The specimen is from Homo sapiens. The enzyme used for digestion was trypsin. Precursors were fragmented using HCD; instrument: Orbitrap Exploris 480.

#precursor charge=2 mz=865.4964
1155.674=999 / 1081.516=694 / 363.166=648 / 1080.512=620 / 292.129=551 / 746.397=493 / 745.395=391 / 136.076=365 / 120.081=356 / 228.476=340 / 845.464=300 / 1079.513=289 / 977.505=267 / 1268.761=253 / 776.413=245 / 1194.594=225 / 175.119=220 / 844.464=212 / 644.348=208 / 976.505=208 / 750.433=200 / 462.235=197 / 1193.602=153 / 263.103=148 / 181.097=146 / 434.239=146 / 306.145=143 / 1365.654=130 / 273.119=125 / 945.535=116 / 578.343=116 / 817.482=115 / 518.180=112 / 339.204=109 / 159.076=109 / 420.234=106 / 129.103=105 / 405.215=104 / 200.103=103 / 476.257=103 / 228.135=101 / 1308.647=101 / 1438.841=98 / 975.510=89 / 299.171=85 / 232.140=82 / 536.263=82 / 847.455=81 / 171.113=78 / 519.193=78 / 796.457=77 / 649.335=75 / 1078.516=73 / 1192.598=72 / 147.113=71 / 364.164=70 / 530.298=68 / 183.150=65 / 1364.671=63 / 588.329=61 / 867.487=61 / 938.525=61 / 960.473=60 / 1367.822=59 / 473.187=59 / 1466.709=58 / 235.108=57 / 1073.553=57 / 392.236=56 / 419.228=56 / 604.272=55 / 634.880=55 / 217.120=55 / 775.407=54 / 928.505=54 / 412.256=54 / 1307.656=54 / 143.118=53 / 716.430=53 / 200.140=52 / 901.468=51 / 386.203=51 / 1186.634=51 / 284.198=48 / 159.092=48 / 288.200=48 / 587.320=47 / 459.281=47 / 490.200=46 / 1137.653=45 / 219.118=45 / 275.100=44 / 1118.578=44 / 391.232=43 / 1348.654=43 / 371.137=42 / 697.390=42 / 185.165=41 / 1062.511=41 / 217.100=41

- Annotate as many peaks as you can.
  y1 +K = 147.113, y8 = 716.430, y9 +T = 817.482, y10 +Q = 945.535, y12 +PI = 1155.674, y12++ = 578.343, y13 +L = 1268.761, y13++ = 634.880, y14 +V = 1367.822, b2 +YQ = 292.129, b3 +A = 363.166, b4 +V = 462.235, y1-H2O = 129.103, y2-H2O = 200.140, y10-NH3 = 928.505, y12-H2O = 1137.653, b2-NH3 = 275.100, a4 = 434.239, int AVL = 284.198, int QAV = 299.171, int PIQ = 339.204, int QAVL = 412.256, imm Y = 136.076

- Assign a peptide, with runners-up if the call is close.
  YQAVLPIQTGSLVAAAK
Assignment confidence: confident

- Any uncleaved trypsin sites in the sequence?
  It has none.

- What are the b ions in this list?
  b2, b3 and b4.

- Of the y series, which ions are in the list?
  y1, y8, y9, y10, y12, y13 and y14.